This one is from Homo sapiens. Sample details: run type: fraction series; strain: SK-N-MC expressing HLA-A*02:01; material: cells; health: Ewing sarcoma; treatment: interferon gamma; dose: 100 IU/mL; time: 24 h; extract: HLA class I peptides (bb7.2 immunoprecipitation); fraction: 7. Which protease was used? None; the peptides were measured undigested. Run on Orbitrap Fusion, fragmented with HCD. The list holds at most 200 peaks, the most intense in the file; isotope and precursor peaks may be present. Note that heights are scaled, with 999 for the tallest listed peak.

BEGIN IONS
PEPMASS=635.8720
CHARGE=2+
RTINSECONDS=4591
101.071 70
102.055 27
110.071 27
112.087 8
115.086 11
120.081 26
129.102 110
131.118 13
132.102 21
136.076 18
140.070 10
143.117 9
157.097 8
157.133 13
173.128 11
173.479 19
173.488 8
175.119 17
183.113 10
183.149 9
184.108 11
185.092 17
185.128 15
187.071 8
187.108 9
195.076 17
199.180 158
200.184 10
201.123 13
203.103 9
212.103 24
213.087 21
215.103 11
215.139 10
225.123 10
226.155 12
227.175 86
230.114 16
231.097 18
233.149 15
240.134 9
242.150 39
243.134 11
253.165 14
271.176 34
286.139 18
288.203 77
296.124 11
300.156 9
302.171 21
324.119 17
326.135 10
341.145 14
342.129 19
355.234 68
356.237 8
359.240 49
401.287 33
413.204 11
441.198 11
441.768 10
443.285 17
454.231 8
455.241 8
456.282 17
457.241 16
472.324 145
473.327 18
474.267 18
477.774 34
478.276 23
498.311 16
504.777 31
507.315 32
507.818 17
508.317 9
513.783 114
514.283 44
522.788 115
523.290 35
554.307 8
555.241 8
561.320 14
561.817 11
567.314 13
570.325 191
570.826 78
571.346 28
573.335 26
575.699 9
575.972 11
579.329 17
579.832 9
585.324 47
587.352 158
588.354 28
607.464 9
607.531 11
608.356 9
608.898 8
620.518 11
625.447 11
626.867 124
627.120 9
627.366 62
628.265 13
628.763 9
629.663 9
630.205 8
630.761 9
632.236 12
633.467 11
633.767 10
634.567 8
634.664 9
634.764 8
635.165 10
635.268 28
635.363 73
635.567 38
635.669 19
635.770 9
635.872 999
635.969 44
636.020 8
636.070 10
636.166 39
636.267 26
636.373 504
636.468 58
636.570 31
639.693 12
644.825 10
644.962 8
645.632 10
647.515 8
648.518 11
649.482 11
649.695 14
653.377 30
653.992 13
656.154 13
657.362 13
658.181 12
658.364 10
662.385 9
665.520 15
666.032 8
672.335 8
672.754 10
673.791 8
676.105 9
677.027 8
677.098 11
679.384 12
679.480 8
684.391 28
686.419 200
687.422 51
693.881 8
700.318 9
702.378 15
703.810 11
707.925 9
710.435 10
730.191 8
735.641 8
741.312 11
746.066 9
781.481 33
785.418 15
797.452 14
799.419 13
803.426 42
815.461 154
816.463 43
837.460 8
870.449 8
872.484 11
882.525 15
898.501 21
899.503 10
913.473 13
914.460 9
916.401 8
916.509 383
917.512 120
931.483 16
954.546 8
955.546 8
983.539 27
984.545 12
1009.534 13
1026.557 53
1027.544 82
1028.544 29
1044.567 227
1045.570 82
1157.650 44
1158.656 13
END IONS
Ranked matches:
* ILQTEVDALRL (99%)
Formula: C56H99N15O18
Calculated monoisotopic mass: 1269.7293 Da
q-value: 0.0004
Order taken from the database: none
Interpreted peaks: 635.872 precursor++, 916.509 y8, 1044.567 y9, 686.419 y6, 570.325 b10++, 199.180 a2, 587.352 y5, 815.461 y7, 472.324 y4, 626.867 precursor-H2O++, 917.512 y8 13C, 522.788 y9++, 513.783 y9-H2O++, 227.175 b2, 1045.570 y9 13C, 1027.544 y9-NH3, 570.826 b10++ 13C, 288.203 y2, 101.071 immonium Q, 355.234 b3, 627.366 precursor-H2O++ 13C, 1026.557 y9-H2O, 687.422 y6 13C, 585.324 b5, 514.283 y9-H2O++ 13C, 1157.650 y10, 816.463 y7 13C, 242.150 int LQ, 523.290 y9++ 13C, 271.176 y2-NH3, 401.287 y3, 1028.544 y9-NH3 13C, 684.391 b6, 588.354 y5 13C, 983.539 b9, 102.055 immonium E, 212.103 int QT-H2O, 898.501 y8-H2O, 213.087 int TE-H2O, 132.102 y1, 473.327 y4 13C, 286.139 int VDA, 231.097 int TE, 456.282 b4, 579.329 y10++, 230.114 int QT, 185.128 int AL, 797.452 y7-H2O, 561.320 b10-H2O++, 157.133 int AL-CO, 567.314 b5-H2O, 799.419 b7, 1158.656 y10 13C, 984.545 b9 13C, 215.103 int VD, 561.817 b10-H2O++ 13C, 200.184 a2 13C, 899.503 y8-H2O 13C, 300.156 int DAL, 203.103 int TE-CO, 579.832 y10++ 13C, 187.108 int VD-CO, 187.071 int DA, 955.546 a9, 356.237 b3 13C, 870.449 b8, 112.087 immonium R-NH3